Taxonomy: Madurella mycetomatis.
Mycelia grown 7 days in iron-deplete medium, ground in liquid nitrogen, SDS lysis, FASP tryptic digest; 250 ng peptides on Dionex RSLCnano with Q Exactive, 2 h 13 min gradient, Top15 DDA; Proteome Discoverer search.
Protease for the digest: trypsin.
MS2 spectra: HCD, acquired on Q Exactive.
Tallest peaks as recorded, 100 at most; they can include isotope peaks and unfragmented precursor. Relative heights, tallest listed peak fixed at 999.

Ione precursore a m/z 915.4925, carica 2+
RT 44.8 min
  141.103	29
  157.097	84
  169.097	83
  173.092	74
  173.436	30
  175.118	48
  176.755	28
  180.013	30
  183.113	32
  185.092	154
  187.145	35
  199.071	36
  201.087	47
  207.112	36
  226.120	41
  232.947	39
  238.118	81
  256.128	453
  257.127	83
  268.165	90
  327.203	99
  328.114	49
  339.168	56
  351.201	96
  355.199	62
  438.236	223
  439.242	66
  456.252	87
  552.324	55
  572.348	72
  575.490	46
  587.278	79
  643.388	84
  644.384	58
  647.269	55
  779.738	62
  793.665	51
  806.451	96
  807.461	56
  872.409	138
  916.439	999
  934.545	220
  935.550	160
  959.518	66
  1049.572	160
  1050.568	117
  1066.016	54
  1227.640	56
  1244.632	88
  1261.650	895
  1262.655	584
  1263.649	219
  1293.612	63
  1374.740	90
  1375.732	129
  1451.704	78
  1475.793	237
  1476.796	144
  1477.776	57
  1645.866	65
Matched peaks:
y1	175.118
y5	572.348
y6	643.388
y7	806.451
y8	934.545
y9	1049.572
y11	1261.650
y12	1374.740
y13	1475.793
b2	185.092
b3	256.128
b4	355.199
y11-NH3	1244.632
b3-H2O	238.118
b5-H2O	438.236
a2	157.097
a4	327.203
int(PA-CO)	141.103
int(PA)	169.097
int(PAV)	268.165
int(PDD)	328.114
b5-H2O M+1	439.242
y7 M+1	807.461
y8 M+1	935.550
y9 M+1	1050.568
y11 M+1	1262.655
y11 M+2	1263.649
y12 M+1	1375.732
y13 M+1	1476.796
Match: SPAVTIPDDKYAALVNR [99%]
Modified residues: none
Molecular formula: C81H132N22O26
Monoisotopic mass: 1828.9683 Da
Error: +1.2 ppm
Matched intensity: 64%
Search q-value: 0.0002
Protein: Malate dehydrogenase (MMYC01_208762, A0A175VPT8)
Residues: 192-208
Protein's organism: Madurella mycetomatis